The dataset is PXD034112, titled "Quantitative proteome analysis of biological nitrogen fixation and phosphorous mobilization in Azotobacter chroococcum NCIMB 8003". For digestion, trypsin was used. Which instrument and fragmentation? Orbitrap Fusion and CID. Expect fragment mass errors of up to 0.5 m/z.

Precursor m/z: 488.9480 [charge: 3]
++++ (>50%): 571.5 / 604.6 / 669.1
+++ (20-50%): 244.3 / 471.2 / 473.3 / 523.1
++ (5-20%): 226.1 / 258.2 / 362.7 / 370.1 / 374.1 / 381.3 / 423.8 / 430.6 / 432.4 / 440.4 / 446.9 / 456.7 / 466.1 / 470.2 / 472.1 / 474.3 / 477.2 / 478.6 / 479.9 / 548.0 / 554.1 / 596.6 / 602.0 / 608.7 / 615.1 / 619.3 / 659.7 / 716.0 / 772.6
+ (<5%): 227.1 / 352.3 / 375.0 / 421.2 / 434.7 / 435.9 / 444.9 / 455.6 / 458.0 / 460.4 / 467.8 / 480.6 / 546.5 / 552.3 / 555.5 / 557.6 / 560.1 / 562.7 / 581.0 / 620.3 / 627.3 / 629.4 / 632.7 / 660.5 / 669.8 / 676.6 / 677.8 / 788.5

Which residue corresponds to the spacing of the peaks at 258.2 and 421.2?
With a residue mass of 163.1, tyrosine (Y) matches the gap of 163.0.

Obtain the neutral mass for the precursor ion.
1463.822 Da, from (m/z − 1.00728) × 3.

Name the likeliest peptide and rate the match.
GAEYVVDFLPKVK [almost certain, 99%]

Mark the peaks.
669.1 = y(11)++, 604.6 = y(10)++, 523.1 = y(9)++, 471.2 = y(4), 473.3 = y(8)++, 423.8 = y(7)++, 470.2 = y(12)+++, 619.3 = b(6), 258.2 = b(3), 421.2 = b(4), 620.3 = b(6) 13C

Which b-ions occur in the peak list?
b3, b4 and b6.

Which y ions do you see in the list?
y4, y7, y8, y9, y10, y11 and y12.

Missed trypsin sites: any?
The chain stayed uncut after K11, which makes 1.